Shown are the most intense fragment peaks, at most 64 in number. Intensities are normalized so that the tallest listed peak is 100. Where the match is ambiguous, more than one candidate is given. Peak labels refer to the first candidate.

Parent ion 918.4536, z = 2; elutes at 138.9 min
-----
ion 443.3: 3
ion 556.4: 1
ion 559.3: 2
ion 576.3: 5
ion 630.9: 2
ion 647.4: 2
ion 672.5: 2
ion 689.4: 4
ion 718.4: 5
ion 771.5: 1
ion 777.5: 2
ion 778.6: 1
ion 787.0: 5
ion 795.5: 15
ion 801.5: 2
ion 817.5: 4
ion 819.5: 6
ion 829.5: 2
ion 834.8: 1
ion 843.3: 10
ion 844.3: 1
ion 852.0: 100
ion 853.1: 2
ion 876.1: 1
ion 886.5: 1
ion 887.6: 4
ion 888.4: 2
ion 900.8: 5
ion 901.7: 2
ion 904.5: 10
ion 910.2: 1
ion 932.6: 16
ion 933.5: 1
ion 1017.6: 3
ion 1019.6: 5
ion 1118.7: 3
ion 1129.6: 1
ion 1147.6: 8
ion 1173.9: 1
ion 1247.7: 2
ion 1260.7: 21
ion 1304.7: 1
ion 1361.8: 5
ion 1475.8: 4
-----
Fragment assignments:
m/z 443.3: b2-H2O
m/z 576.3: y5
m/z 647.4: b4
m/z 689.4: y6
m/z 718.4: b5
m/z 801.5: b6-H2O
m/z 817.5: y7
m/z 819.5: b6
m/z 886.5: y8-H2O
m/z 887.6: y8-NH3
m/z 888.4: y8-NH3 M+1
m/z 904.5: y8
m/z 932.6: b7
m/z 933.5: b7 M+1
m/z 1017.6: y9
m/z 1019.6: b8
m/z 1118.7: y10
m/z 1129.6: b9-H2O
m/z 1147.6: b9
m/z 1260.7: b10
m/z 1361.8: b11
m/z 1475.8: b12
Putative IDs:
1. [+229.1629]-AC[+57.0215]ADATLSQITNNID: secure
Modified residues: a TMT 6/10/11-plex tag on the N-terminus and carbamidomethylation on C2; Elemental formula: C72[13C]4H127N20[15N]O29S; Explained intensity: 42%; Bonds covered: 9 of 14; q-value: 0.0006; Neutral mass: 1834.893 Da

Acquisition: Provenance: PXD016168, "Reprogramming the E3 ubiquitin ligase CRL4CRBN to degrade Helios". The material is from Homo sapiens. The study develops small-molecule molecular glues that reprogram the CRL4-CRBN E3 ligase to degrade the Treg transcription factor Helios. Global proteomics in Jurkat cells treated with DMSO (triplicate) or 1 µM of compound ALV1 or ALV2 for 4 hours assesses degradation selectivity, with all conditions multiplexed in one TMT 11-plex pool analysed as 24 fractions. The enzyme used for digestion was trypsin. Measured on Orbitrap Fusion Lumos (CID). Fragment m/z values are accurate only to about 0.5.